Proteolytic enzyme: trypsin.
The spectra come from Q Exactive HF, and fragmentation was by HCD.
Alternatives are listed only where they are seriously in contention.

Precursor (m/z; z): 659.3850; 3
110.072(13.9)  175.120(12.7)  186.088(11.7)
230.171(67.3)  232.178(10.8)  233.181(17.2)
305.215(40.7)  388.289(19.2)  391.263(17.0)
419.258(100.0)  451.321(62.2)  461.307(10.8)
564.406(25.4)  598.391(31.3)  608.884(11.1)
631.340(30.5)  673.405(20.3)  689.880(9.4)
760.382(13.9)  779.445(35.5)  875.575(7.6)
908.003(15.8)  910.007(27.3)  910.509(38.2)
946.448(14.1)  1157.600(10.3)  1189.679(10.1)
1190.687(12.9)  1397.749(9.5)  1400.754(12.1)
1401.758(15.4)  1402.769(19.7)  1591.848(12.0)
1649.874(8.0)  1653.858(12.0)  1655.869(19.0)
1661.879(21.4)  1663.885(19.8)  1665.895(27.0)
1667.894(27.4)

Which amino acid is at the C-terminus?
Lysine, K.

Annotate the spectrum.
451.321 y1 +K[TMTpro], 598.391 y2 +F, 608.884 y5 2+ +GEK[TMTpro], 673.405 y6 2+ +E, 779.445 y8 2+ +PD, 419.258 b1 +[TMTpro]-N, 631.340 b3 +PD, 760.382 b4 +E, 946.448 b6 +GE, 689.880 b7 2+ +K[TMTpro], 391.263 a1, 305.215 intact tag

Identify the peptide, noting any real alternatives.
{"[TMTpro]-NPDEGEK[TMTpro]FK[TMTpro]": "99%"}

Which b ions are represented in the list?
b1, b3, b4, b6 and b7.